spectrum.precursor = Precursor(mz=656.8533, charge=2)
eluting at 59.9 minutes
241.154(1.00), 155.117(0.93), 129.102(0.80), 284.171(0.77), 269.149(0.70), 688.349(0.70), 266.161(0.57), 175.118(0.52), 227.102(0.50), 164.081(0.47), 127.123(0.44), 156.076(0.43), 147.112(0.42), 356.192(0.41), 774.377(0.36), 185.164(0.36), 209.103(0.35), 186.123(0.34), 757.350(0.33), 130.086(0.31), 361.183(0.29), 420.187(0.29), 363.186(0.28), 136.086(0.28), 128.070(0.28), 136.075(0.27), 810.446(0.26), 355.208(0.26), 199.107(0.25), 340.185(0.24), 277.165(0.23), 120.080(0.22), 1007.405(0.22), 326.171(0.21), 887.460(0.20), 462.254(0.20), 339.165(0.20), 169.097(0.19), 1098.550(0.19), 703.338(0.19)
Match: (+26)-KSNFAEALAAHK (about even)
Neutral mass: 1311.692 Da
Fragment annotation: b_1+ = 155.117 | y_1-H2O+ = 129.102 | y_2+ = 284.171 | y_2-H2O+ = 266.161 | a_1+ = 127.123 | y_1+ = 147.112 | b_3+ = 356.192 | b_7+ = 774.377 | b_7-NH3+ = 757.350 | y_1-NH3+ = 130.086 | internal SNFA = 420.187 | y_8+ = 810.446 | y_3+ = 355.208 | F immonium = 120.080 | b_8+ = 887.460 | b_3-NH3+ = 339.165 | b_6+ = 703.338

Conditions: The sample was obtained from Homo sapiens. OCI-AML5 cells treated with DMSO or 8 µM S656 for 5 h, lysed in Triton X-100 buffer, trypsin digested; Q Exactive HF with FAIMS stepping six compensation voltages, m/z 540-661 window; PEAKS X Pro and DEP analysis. Sample details: strain: OCI-AML5; material: cells. Protein cleavage by trypsin. Run on Q Exactive HF, fragmented with HCD.